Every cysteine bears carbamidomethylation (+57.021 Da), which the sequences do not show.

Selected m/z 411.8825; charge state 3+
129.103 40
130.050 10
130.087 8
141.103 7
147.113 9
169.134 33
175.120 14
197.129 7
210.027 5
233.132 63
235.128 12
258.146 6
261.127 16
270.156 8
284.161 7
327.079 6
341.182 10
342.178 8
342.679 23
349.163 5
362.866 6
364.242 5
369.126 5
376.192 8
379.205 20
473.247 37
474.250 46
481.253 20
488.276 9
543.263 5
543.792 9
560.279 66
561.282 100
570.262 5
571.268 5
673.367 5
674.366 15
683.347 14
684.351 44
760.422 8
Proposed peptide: (+42.01)-SESKDQLKEK
Probability correct: 90%
Next best: n/a
Elemental formula: C51H88N14O21
Mass error: +0.7 ppm
Intensity explained: 14%
Precursor neutral mass: 1232.626 Da
Stretches of unproven order: S3-K4, D5-E9
Interpreted peaks: 147.113 -> y1, 760.422 -> y6, 488.276 -> y8^2, 130.050 -> b1, 129.103 -> y1-18, 130.087 -> y1-17, 258.146 -> y2-18, 543.792 -> y9-18^2
Probably mixed in: M(+15.99)ISPSNR [z=2] - 175.120 -> y1, 261.127 -> b2, 376.192 -> y3, 473.247 -> y4, 560.279 -> y5, 673.367 -> y6

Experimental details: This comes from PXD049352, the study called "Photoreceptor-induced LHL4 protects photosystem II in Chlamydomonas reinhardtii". Taxonomy: Chlamydomonas reinhardtii. Proteins were cut into peptides with trypsin. Which instrument? Orbitrap Exploris 480.